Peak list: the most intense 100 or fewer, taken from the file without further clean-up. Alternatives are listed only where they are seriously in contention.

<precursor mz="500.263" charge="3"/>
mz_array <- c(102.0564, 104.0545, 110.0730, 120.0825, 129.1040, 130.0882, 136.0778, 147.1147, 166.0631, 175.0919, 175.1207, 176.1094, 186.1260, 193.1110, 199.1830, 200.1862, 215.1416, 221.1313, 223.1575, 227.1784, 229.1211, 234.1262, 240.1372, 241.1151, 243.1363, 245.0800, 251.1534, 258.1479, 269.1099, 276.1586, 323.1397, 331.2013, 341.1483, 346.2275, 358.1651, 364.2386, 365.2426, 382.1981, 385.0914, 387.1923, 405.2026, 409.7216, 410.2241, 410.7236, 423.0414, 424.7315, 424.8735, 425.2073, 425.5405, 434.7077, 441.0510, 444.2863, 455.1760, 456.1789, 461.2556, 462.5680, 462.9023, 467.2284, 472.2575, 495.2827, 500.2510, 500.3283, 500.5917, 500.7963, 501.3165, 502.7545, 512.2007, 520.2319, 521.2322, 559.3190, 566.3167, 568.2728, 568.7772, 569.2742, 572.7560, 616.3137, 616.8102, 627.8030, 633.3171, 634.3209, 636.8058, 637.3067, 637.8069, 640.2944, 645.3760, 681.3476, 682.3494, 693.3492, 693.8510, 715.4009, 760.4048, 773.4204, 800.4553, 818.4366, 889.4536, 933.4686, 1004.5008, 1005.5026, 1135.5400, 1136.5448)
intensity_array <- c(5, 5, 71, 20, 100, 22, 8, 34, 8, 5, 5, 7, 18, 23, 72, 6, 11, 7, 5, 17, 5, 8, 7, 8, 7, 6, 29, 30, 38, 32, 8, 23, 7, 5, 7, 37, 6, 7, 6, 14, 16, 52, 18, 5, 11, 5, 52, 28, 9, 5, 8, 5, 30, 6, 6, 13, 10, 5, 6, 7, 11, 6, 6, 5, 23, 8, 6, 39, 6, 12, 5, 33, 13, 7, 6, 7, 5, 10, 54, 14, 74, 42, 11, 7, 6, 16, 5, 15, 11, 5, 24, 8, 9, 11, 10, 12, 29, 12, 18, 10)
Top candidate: ILHMADGKIDEEK
Match confidence: firm
Backbone bonds with an ion: 11 of 12; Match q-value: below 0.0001
Fragment ions:
- y1-H2O, 129.1040
- y11^2, 636.8058
- a2, 199.1830
- imm H, 110.0730
- y5, 633.3171
- y7^2, 409.7216
- y11^3, 424.8735
- y11^2 M+1, 637.3067
- y4, 520.2319
- internal HM, 269.1099
- b3, 364.2386
- y1, 147.1147
- y10^2, 568.2728
- y2, 276.1586
- internal HMAD, 455.1760
- y2-H2O, 258.1479
- internal LH, 251.1534
- y9, 1004.5008
- y11^3 M+1, 425.2073
- y1-NH3, 130.0882
- y7^2 M+1, 410.2241
- internal GK, 186.1260
- y10, 1135.5400
- b2, 227.1784
- y3, 405.2026
- b6, 681.3476
- y12^2, 693.3492
- y3-H2O, 387.1923
- y5 M+1, 634.3209
- y12^3, 462.5680
- y10^2 M+1, 568.7772
- y8, 933.4686
- y9 M+1, 1005.5026
- y7, 818.4366
- y12^2 M+1, 693.8510
- y11^2 M+2, 637.8069
- y10 M+1, 1136.5448
- y12^3 M+1, 462.9023
- y11-H2O^2, 627.8030
- y11^3 M+2, 425.5405
- internal HM-CO, 241.1151
- y9^2, 502.7545
- b4, 495.2827
- internal LHM, 382.1981
- y10^2 M+2, 569.2742
- internal IDE, 358.1651
- y4 M+1, 521.2322
- internal HMAD M+1, 456.1789
- internal DE, 245.0800
- b3 M+1, 365.2426
- a2 M+1, 200.1862
- imm M, 104.0545
- imm E, 102.0564
- y7^2 M+2, 410.7236
- b5, 566.3167
- b6 M+1, 682.3494
- internal ID, 229.1211
- internal LH-CO, 223.1575
- b8-H2O^2, 424.7315
- b3-H2O, 346.2275

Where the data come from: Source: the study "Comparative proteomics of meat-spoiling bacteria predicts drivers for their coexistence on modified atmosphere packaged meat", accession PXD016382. Recorded for this sample: material: bacterial cells; medium: meat simulation medium; time: exponential growth phase. The digesting enzyme was trypsin. The spectra come from Q Exactive HF-X, and fragmentation was by HCD.